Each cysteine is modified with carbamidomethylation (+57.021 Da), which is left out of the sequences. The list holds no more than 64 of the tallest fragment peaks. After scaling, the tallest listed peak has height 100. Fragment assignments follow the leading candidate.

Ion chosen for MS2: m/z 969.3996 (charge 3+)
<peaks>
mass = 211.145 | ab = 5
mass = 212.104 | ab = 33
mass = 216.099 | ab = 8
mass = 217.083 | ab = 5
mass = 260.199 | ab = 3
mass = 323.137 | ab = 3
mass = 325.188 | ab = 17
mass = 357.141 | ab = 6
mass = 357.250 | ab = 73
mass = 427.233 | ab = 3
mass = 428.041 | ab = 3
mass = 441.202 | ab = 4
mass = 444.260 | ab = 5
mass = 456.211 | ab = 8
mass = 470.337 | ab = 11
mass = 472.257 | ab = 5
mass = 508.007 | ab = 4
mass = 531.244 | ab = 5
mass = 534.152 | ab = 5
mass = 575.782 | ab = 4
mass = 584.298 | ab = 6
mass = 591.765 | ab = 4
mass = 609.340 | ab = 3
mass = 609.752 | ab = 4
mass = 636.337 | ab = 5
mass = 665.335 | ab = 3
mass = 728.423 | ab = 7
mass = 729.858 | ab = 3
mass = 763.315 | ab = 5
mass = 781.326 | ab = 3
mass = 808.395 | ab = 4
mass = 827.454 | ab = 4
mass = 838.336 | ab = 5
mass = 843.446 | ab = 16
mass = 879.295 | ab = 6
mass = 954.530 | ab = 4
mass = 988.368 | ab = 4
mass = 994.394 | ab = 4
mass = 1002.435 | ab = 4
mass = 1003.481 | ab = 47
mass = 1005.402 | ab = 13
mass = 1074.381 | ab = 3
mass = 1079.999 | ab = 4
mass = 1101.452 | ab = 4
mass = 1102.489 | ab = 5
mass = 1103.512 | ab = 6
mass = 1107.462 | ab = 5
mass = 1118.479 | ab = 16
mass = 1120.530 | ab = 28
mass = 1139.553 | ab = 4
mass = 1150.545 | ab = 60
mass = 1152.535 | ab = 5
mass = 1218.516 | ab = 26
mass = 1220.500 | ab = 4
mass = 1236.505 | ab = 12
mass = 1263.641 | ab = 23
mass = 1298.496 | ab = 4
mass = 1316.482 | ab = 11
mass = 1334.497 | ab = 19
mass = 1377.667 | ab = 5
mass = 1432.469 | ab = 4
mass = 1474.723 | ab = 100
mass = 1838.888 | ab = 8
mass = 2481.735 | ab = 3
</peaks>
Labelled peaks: y2 260.199; y3 357.250; y4 470.337; y6 728.423; y7 843.446; y8 1003.481; y9 1150.545; y9^2 575.782; y10 1263.641; y11 1377.667; y12 1474.723; b2 217.083; b12 1432.469; b4-H3PO4 357.141; b5-H3PO4 456.211; b6-H3PO4 584.298; b8-H3PO4 838.336; b12-H3PO4 1334.497; internal IP 211.145; internal PN 212.104; internal PNL 325.188; internal PNLF 472.257; internal CDEE 534.152
Putative IDs:
1. DTAS[Phospho]VKS[Phospho]SSS[Phospho]LEPNLFCDEEIPIK | very low, 25%
2. DTAS[Phospho]VKSS[Phospho]SS[Phospho]LEPNLFCDEEIPIK | very low, 25%
3. DTAS[Phospho]VKS[Phospho]SS[Phospho]SLEPNLFCDEEIPIK | very low, 15%
4. DTAS[Phospho]VKSS[Phospho]S[Phospho]SLEPNLFCDEEIPIK | very low, 15%
The site of the modification is ambiguous.
Precursor neutral mass: 2905.177 Da

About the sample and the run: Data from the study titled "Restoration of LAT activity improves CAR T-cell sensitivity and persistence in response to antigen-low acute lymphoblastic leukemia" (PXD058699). The sample was sourced from Homo sapiens. The peptides result from digestion with trypsin. Instrument for these spectra: Q Exactive HF-X. Charge deconvolution was applied to those fragments whose charge was readable.